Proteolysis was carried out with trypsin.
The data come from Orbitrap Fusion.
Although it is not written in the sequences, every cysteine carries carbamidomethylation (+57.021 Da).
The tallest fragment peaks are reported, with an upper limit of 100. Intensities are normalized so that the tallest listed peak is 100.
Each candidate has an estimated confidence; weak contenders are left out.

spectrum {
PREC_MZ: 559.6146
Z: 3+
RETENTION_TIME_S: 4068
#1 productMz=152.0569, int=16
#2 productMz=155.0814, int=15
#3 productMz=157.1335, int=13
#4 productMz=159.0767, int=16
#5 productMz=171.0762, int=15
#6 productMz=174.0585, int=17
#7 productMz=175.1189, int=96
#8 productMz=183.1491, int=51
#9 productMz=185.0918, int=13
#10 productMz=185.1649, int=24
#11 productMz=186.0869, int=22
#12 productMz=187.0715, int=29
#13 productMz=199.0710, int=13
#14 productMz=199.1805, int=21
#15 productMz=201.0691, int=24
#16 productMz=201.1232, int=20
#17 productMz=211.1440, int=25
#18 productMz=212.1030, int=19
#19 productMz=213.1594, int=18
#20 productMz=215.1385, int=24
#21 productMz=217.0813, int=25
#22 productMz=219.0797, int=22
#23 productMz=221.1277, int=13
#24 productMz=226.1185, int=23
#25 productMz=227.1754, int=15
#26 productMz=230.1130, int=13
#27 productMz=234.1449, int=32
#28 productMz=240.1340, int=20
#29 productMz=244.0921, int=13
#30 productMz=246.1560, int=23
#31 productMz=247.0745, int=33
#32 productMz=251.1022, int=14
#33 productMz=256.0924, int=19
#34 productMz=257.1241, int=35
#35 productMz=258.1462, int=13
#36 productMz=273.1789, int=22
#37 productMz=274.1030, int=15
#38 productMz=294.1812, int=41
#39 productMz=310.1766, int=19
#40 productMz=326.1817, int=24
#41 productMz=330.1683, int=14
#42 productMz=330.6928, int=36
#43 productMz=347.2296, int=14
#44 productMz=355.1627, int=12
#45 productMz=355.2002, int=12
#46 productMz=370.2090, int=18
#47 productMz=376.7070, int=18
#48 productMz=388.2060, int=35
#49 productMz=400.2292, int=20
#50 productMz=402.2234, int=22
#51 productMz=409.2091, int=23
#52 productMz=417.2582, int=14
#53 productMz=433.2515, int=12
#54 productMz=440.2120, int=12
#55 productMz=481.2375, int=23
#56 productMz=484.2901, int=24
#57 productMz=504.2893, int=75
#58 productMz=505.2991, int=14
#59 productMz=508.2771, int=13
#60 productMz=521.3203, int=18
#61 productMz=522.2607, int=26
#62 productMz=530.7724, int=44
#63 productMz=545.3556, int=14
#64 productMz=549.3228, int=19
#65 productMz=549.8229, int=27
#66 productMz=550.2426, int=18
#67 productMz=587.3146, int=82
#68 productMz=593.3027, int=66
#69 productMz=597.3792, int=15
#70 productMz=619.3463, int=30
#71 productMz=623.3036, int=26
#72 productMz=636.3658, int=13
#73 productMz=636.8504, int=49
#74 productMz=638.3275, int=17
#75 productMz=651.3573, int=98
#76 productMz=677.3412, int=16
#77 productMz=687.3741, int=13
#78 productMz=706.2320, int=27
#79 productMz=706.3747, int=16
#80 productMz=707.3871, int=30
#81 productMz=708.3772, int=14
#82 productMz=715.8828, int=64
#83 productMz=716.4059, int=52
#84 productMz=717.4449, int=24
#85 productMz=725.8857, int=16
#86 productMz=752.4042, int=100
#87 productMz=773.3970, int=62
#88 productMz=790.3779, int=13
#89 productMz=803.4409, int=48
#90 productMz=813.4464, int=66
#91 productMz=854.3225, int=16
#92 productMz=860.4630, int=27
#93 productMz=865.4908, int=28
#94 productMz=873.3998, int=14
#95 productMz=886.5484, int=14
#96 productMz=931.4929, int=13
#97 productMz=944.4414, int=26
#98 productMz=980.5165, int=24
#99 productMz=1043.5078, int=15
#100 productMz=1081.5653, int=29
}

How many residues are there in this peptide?
Number of residues: 15.

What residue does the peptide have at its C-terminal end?
R = arginine.

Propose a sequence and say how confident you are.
{"MDGTVLVADDDRTIR": 0.99}

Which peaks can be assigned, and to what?
175.1189 y1
219.0797 a2
240.1340 int(GTV-H2O)
247.0745 b2
256.0924 int(DGT-H2O)
258.1462 int(GTV)
273.1789 y4++
274.1030 int(DGT)
330.6928 y5++
388.2060 y6++
481.2375 y8++
522.2607 y9-NH3++
530.7724 y9++
545.3556 y4
587.3146 y10++
636.8504 y11++
687.3741 y12++
715.8828 y13++
773.3970 y14++
873.3998 y7-NH3
944.4414 y8-NH3
1043.5078 y9-NH3
Probably co-isolated: KVGQALTDLTFSNKR (3+), giving y3 417.2582, b5 484.2901, y4 504.2893, y5 651.3573, y6 752.4042, b8 813.4464, y7 865.4908, y8 980.5165, y9 1081.5653